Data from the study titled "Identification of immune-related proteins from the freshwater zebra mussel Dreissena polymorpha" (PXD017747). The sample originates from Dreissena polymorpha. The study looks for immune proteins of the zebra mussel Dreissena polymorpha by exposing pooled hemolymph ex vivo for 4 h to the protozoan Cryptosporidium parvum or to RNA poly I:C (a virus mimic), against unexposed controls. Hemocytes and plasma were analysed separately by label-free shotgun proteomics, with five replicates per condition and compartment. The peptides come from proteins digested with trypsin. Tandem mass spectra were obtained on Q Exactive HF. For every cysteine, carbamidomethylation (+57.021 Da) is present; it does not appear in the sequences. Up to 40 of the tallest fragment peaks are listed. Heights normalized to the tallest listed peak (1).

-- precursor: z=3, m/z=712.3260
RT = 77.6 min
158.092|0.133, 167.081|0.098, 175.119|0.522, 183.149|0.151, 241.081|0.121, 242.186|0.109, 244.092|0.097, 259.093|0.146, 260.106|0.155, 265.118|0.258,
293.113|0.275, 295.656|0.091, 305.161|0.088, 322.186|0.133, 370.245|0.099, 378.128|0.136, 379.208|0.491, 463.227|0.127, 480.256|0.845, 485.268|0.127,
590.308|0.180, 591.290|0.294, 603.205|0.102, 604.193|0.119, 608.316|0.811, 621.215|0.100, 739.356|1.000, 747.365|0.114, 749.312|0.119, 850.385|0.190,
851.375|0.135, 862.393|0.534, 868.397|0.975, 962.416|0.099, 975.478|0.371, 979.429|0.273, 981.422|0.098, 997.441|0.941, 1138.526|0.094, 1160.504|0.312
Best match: IKQDFDDLYEEMQTGFR
ID confidence: 90%
PTMs: none
Elemental formula: C94H139N23O32S
Calculated mass: 2133.9677 Da
Precursor mass error: -5.4 ppm
Share of listed intensity explained: 91%
Bond coverage: 14 of 16
From protein: H(+)-transporting two-sector ATPase (DPMN_076051, A0A9D3YIE1)
Species: Dreissena polymorpha
Precursor neutral mass: 2133.956 Da
Marked peaks:
158.092|0.133 "y1-NH3", 167.081|0.098 "?", 175.119|0.522 "y1", 183.149|0.151 "?", 241.081|0.121 "EE-H2O internal", 242.186|0.109 "b2", 244.092|0.097 "QD internal", 259.093|0.146 "EE internal", 260.106|0.155 "MQ internal", 265.118|0.258 "YE-CO internal",
293.113|0.275 "YE internal", 295.656|0.091 "y5-H2O²⁺", 305.161|0.088 "y2-NH3", 322.186|0.133 "y2", 370.245|0.099 "b3", 378.128|0.136 "DFD internal", 379.208|0.491 "y3", 463.227|0.127 "y4-NH3", 480.256|0.845 "y4", 485.268|0.127 "b4",
590.308|0.180 "y5-H2O", 591.290|0.294 "y5-NH3", 603.205|0.102 "?", 604.193|0.119 "?", 608.316|0.811 "y5", 621.215|0.100 "?", 739.356|1.000 "y6", 747.365|0.114 "b6", 749.312|0.119 "?", 850.385|0.190 "y7-H2O",
851.375|0.135 "y7-NH3", 862.393|0.534 "b7", 868.397|0.975 "y7", 962.416|0.099 "?", 975.478|0.371 "b8", 979.429|0.273 "y8-H2O", 981.422|0.098 "?", 997.441|0.941 "y8", 1138.526|0.094 "?", 1160.504|0.312 "y9"